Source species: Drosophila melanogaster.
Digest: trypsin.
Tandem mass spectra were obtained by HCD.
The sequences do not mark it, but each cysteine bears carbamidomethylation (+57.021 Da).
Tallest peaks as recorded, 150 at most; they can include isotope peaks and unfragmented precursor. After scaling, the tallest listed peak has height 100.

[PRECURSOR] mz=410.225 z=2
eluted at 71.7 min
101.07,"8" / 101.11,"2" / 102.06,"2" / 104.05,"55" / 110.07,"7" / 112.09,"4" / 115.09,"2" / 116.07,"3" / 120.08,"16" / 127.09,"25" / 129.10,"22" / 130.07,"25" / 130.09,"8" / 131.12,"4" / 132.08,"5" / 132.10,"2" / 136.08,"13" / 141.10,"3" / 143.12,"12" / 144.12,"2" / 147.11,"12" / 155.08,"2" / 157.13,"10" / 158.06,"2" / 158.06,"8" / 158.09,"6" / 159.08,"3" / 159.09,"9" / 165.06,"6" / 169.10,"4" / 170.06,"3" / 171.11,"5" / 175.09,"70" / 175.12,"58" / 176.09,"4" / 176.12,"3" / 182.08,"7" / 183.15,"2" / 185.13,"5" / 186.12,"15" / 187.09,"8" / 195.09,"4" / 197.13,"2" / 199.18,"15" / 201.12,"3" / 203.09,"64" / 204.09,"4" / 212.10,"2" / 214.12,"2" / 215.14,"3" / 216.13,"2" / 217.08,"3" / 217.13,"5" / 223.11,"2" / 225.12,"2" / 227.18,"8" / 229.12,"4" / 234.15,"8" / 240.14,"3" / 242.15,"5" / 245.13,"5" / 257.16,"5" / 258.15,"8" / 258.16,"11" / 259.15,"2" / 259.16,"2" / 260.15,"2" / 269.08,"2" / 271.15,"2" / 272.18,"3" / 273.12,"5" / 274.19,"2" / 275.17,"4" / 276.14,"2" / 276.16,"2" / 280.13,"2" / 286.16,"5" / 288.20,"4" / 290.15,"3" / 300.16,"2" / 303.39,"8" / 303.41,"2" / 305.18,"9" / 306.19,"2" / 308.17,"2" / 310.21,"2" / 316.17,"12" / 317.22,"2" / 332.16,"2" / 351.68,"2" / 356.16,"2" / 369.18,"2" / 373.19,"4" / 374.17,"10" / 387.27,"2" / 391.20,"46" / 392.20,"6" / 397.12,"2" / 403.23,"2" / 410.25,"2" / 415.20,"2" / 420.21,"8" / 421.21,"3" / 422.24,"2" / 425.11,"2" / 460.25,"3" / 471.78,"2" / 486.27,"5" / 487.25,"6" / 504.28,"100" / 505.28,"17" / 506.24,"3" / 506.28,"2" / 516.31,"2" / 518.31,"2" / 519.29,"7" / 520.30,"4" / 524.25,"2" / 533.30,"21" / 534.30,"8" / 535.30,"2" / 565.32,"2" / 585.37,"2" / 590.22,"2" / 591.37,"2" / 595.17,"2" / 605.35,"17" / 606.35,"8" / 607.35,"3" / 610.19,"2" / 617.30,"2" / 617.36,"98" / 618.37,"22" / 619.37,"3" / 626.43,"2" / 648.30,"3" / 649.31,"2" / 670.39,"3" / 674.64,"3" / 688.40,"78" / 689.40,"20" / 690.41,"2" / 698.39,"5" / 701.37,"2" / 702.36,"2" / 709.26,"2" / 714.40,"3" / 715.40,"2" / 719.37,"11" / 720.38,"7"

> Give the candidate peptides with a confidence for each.
MAILTDR
Assignment confidence: firm

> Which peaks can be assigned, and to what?
M immonium = 104.05 | R-NH3 immonium = 112.09 | internal-AI-CO = 157.13 | y1-NH3 = 158.09 | a2 = 175.09 | y1 = 175.12 | a2 isotope = 176.09 | y1 isotope = 176.12 | internal-AI = 185.13 | internal-LT-H2O = 197.13 | internal-IL-CO = 199.18 | b2 = 203.09 | b2 isotope = 204.09 | internal-LT = 215.14 | internal-TD = 217.08 | internal-IL = 227.18 | y2-NH3 = 273.12 | y2 = 290.15 | b3 = 316.17 | y3-H2O = 373.19 | y3-NH3 = 374.17 | y3 = 391.20 | y3 isotope = 392.20 | y4-H2O = 486.27 | y4-NH3 = 487.25 | y4 = 504.28 | y4 isotope = 505.28 | y4 2nd isotope = 506.28 | y5 = 617.36 | y5 isotope = 618.37 | y5 2nd isotope = 619.37 | y6-H2O = 670.39 | y6 = 688.40 | y6 isotope = 689.40 | y6 2nd isotope = 690.41

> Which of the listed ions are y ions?
y1, y2, y3, y4, y5 and y6.

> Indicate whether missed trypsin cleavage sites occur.
No.